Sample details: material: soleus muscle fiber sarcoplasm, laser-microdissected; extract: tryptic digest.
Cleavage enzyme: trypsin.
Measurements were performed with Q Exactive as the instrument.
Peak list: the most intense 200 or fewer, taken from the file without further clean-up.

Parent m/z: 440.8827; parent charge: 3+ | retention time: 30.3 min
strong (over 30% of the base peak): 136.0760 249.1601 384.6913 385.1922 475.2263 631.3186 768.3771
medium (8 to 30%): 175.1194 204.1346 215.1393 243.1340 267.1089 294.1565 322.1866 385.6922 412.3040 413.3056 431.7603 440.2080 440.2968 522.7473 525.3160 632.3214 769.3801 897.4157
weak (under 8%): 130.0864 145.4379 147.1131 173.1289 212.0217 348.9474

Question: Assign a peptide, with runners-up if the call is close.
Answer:
* YIFEHK(+27.99)GNER (confidence 90%)

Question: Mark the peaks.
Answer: 175.1194 [y1 +R]; 475.2263 [y4 +GNE]; 631.3186 [y5 +K(+27.99)]; 768.3771 [y6 +H]; 384.6913 [y6++]; 897.4157 [y7 +E]; 522.7473 [y8++ +F]; 249.1601 [a2]; 267.1089 [internal EH]; 294.1565 [internal HK(+27.99)]; 136.0760 [imm. Y]; 385.1922 [y6++ isotope]; 385.6922 [y6++ 2nd isotope]; 632.3214 [y5 isotope]; 769.3801 [y6 isotope]